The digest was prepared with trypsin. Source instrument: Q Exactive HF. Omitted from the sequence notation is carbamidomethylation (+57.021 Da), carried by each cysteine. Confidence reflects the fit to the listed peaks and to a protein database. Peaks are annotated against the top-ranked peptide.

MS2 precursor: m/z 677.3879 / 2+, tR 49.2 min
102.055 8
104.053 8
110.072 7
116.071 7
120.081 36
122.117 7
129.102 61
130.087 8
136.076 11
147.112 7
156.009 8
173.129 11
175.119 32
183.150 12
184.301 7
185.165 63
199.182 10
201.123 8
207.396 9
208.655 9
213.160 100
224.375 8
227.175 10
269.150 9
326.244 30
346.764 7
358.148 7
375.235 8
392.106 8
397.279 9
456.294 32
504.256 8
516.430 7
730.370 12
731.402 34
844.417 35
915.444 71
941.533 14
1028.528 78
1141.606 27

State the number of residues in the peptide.
12 residues long.

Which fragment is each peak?
y1 +R at 175.119 | y4 +PAL at 456.294 | y6 +NC at 730.370 | y7 +N at 844.417 | y8 +A at 915.444 | y9 +L at 1028.528 | y10 +I at 1141.606 | b2 +LV at 213.160 | b3 +I at 326.244 | a2 at 185.165 | int IL-CO at 199.182 | int IL at 227.175 | int VILA at 397.279

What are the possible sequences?
* LVILANNCPALR | 99%

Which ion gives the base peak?
The signal at m/z 213.160 corresponds to b2, namely the first 2 residues (LV), charge 1+.

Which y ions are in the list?
y1, y4, y6, y7, y8, y9 and y10.

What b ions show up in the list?
b2 and b3.

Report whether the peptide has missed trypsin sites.
No missed sites.